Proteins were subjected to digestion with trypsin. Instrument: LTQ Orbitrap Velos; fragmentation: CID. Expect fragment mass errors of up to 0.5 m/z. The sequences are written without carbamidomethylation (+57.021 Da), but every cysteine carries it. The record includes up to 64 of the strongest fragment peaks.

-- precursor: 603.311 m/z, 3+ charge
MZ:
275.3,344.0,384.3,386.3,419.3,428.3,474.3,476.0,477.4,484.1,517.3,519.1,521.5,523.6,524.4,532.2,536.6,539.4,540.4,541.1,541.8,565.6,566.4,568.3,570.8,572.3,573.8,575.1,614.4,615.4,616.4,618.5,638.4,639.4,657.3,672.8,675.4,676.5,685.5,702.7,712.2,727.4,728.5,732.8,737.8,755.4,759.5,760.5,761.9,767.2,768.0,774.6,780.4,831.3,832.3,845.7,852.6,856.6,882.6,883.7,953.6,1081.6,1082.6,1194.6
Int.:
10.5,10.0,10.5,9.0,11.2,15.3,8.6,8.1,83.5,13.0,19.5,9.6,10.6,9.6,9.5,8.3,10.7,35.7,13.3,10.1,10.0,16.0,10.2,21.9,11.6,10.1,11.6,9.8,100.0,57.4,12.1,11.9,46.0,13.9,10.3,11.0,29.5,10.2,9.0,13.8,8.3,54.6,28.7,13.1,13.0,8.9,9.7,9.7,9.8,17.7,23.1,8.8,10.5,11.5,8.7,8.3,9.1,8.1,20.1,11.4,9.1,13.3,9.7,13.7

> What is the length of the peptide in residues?
Peptide length = 16 residues.

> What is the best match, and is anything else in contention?
HSQSVVEDAQLPLEQK
Assignment confidence: almost certain, 99%

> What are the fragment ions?
275.3 y2
517.3 y4
614.4 y5
727.4 y6
521.5 y9++
539.4 b5
638.4 b6
384.3 b7++
882.6 b8
953.6 b9
477.4 b9++
1081.6 b10
1194.6 b11
767.2 b7 or b14++
540.4 b5 M+1
639.4 b6 M+1
883.7 b8 M+1
1082.6 b10 M+1

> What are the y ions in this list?
y2, y4, y5, y6 and y9.

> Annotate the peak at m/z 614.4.
Identity of m/z 614.4: y5 - the last 5 residues (PLEQK), charge 1+.

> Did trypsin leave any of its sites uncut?
None present.

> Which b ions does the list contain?
b5, b6, b7, b8, b9, b10 and b11.